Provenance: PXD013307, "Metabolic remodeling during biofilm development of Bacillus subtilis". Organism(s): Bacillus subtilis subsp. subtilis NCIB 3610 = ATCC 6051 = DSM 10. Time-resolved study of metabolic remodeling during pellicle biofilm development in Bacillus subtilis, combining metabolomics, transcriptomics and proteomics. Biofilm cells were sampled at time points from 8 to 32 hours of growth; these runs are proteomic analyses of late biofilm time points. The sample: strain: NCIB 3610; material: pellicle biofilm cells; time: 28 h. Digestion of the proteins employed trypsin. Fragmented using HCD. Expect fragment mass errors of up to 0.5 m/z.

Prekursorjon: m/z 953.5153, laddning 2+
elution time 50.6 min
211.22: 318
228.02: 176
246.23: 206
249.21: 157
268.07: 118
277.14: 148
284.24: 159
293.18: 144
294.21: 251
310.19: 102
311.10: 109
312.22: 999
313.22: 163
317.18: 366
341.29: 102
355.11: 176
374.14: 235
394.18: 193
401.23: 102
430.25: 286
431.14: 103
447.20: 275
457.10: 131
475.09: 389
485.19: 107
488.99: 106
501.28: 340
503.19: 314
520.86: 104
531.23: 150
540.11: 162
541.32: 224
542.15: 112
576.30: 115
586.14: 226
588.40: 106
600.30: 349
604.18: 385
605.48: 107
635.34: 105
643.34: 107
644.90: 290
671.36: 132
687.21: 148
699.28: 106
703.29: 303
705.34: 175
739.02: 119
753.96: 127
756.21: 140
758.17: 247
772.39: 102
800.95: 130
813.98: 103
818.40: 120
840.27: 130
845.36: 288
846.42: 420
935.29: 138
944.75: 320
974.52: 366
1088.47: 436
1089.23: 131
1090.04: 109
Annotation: 228.02 y2-H2O; 246.23 y2; 312.22 b3; 317.18 y3; 430.25 y4; 431.14 y4 M+1; 447.20 a4; 457.10 b4-H2O; 475.09 b4; 501.28 y5; 576.30 a5; 586.14 b5-H2O; 600.30 y6; 604.18 b5; 671.36 y7; 687.21 b6-H2O; 705.34 b6; 818.40 b7; 845.36 y9; 944.75 prec-H2O 2+; 974.52 y10; 1088.47 y11
Suggested sequence: TPLYETLNESSAVALAVK - near certain
Modifications: none | Chemical formula: C85H140N20O29 | Share of listed intensity explained: 48% | Bond coverage: 13 of 17 | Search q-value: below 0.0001 | Protein: Methylthioribose kinase (mtnK, O31663) | Position in protein: 6-23 | Species: Bacillus subtilis | Observed mass: 1905.016 Da | Residues whose order the peaks leave open: T1-L3, V17-K18